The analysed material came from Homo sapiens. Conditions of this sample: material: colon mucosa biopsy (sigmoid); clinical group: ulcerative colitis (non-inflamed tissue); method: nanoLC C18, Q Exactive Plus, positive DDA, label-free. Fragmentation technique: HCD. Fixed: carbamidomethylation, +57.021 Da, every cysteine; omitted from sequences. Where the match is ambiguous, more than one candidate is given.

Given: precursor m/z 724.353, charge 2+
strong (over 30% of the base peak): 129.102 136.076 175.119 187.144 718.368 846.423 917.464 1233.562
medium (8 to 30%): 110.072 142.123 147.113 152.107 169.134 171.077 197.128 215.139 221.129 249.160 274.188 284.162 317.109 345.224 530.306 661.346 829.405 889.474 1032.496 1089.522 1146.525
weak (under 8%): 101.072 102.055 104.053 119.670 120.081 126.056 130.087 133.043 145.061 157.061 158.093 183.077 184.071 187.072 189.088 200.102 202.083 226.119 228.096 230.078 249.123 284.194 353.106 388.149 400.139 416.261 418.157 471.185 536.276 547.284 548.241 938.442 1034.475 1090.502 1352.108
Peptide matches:
#1 LTSGGDAQGMNAAVR [99%]
Modifications: none
Bond coverage: 13 of 14
Fragment annotation: 101.072: imm(Q); 104.053: imm(M); 145.061: int(SG); 158.093: y1-NH3+; 171.077: int(TS-H2O); 175.119: y1+; 184.071: int(SGG-H2O); 187.072: int(DA); 187.144: a2+; 189.088: int(TS); 197.128: b2-H2O+; 200.102: int(AQ); 202.083: int(SGG); 215.139: b2+; 230.078: int(GGD); 274.188: y2+; 284.162: b3-H2O+; 317.109: int(SGGD); 345.224: y3+; 416.261: y4+; 530.306: y5+; 661.346: y6+; 718.368: y7+; 829.405: y8-NH3+; 846.423: y8+; 917.464: y9+; 1032.496: y10+; 1089.522: y11+; 1146.525: y12+; 1233.562: y13+